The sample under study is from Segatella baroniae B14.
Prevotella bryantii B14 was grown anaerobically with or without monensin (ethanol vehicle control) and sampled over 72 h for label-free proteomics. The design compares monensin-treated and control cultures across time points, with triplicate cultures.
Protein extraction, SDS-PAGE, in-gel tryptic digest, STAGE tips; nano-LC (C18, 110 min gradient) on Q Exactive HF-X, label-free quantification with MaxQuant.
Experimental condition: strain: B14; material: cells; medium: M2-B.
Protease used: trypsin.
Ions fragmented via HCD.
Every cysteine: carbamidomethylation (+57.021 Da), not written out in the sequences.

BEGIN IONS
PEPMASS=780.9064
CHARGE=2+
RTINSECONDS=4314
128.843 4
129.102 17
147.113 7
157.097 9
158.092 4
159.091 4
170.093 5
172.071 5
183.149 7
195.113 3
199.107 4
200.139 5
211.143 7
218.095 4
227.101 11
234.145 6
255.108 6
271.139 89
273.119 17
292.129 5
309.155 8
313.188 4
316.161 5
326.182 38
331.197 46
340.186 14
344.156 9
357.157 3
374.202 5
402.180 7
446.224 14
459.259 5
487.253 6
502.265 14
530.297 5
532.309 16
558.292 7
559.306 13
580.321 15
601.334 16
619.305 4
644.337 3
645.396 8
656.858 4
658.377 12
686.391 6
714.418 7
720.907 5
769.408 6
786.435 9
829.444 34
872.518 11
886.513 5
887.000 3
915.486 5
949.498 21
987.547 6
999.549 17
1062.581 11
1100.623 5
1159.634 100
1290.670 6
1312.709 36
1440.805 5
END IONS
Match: VGNMPLYQVLDPSK (secure)
Source protein: Outer membrane protein transport protein (Ompp1/fadl/todx) (PBR_2302, D8DU37); Organism: Segatella baroniae; Residues whose order the peaks leave open: V1-G2
What each peak is: 1159.63 is y(10) | 271.14 is b(3) | 331.20 is y(3) | 949.50 is y(8) | 129.10 is a(2) | 601.33 is int PLYQV | 580.32 is y(10)++ | 502.27 is int PLYQ | 446.22 is y(4) | 559.31 is y(5) | 658.38 is y(6) | 1062.58 is y(9) | 786.44 is y(7) | 157.10 is b(2) | 211.14 is int PL | 147.11 is y(1) | 714.42 is int PLYQVL | 183.15 is int PL-CO | 402.18 is b(4) | 1290.67 is y(11) | 234.15 is y(2) | 769.41 is y(7)-NH3 | 292.13 is int YQ | 172.07 is int GN | 313.19 is y(3)-H2O
Probably mixed in: ASNAPELFAKPDIDGGLIGGASLK (3+), giving 273.12 is b(3) | 344.16 is b(4) | 532.31 is y(6) | 645.40 is y(7) | 872.52 is y(10) | 987.55 is y(11) | 1100.62 is y(12) | 1312.71 is y(14) | 1440.81 is y(15)